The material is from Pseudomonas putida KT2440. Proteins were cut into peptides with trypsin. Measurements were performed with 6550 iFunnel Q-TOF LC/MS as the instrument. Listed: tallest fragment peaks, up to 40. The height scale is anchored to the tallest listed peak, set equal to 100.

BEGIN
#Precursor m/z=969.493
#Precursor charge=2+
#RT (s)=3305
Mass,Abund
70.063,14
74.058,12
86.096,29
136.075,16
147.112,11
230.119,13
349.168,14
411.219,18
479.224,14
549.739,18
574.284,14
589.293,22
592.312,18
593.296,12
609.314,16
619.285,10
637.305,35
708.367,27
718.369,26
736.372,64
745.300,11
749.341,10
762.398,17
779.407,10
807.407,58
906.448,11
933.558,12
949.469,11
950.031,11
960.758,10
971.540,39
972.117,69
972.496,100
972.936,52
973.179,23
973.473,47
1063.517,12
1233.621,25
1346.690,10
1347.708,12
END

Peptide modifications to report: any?
No reportable modification.

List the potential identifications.
LDYSILGLNNLELMSDK
Probability correct: 0.99
Competing matches: -

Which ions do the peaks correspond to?
86.096 imm. L/I; 136.075 imm. Y; 147.112 y1; 349.168 y3; 574.284 b5-H2O; 593.296 y5; 762.398 b7; 949.469 y8; 972.496 b9-NH3; 1063.517 y9; 1233.621 y11; 1346.690 y12

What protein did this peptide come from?
LPS-assembly lipoprotein LptE (lptE, Q88DN0), residues 98 to 114.